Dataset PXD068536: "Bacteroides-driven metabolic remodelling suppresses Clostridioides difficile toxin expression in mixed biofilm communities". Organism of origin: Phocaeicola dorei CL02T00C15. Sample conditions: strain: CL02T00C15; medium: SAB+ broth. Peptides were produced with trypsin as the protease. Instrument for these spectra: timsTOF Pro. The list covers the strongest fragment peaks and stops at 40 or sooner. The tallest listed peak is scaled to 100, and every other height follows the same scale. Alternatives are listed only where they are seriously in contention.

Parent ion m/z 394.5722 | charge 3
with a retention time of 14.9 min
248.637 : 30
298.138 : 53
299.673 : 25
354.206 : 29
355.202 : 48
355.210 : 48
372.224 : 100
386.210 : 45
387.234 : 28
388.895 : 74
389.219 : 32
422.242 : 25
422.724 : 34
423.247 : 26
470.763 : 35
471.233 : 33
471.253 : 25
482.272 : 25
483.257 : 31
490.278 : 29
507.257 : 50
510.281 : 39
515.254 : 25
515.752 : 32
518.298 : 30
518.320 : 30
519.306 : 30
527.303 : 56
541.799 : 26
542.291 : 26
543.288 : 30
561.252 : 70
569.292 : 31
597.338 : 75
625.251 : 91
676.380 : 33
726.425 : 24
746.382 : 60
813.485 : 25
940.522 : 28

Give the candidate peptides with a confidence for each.
  KLNTKPQPQK (confidence 0.99)

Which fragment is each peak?
y3 +PQK 372.224
y5 +PQ 597.338
y8 +NTK 940.522
y8 2+ 470.763
y9 2+ +L 527.303
b9 2+ 518.298
y3-NH3 355.202
y4-H2O 482.272
y4-NH3 483.257
prec-NH3 3+ 388.895

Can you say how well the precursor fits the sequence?
Compared with the calculated m/z (394.5715), the error amounts to +1.7 ppm.

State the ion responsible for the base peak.
m/z 372.224, ion y3, the last 3 residues (PQK), charge 1+.

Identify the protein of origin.
Aminopeptidase (CE91St7_24090, A0AA37NMY9), residues 321 to 330 (not unique: other genes encoding it, 3).